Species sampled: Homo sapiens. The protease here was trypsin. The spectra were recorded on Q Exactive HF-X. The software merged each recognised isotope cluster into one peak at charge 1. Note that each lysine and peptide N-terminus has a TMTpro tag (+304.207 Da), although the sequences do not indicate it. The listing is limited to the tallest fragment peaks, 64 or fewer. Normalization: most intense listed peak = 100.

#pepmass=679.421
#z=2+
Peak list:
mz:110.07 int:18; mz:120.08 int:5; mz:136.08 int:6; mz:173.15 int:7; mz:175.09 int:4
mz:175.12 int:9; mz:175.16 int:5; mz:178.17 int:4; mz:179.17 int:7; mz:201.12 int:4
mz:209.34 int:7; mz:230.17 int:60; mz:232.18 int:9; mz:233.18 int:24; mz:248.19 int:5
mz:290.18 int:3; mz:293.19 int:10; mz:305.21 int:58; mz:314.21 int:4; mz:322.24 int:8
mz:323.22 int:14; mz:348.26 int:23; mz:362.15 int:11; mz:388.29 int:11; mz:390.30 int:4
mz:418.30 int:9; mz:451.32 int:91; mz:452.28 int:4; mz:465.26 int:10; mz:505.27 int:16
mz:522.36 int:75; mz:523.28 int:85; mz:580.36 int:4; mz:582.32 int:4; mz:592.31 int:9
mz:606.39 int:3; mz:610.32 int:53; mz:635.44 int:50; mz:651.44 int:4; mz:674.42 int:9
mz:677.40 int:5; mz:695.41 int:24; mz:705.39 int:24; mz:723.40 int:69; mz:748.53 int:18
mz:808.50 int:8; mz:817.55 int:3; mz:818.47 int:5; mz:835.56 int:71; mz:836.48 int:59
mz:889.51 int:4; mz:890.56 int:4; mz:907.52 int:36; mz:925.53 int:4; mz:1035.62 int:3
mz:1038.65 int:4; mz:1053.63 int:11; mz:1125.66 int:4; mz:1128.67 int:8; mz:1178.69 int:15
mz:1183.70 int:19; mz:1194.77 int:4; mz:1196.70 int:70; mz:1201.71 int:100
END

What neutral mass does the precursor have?
The value is 1356.827 Da, the product of (m/z − 1.00728) and 2.

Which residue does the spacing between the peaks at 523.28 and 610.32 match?
Taking the difference yields 87.04, in agreement with serine (S), residue mass 87.03.

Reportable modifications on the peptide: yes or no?
Yes, as follows: oxidation on M1.

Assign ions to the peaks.
y1 +K = 451.32; y2 +A = 522.36; y3 +L = 635.44; y4 +L = 748.53; y5 +S = 835.56; b2 +M[Oxidation]A = 523.28; b3 +S = 610.32; b4 +L = 723.40; b5 +L = 836.48; b6 +A = 907.52; y5-H2O = 817.55; b2-H2O = 505.27; b3-H2O = 592.31; b4-H2O = 705.39; b5-H2O = 818.47; b6-H2O = 889.51; a3 = 582.32; a4 = 695.41; a5 = 808.50; int SL = 201.12; int SLL = 314.21; tag ion = 305.21

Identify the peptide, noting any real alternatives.
M[Oxidation]ASLLAK (probable, 95%)

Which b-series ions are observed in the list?
b2, b3, b4, b5 and b6.

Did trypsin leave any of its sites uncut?
No missed sites.

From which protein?
Surfeit locus protein 6 (SURF6, O75683), residues 1 to 7.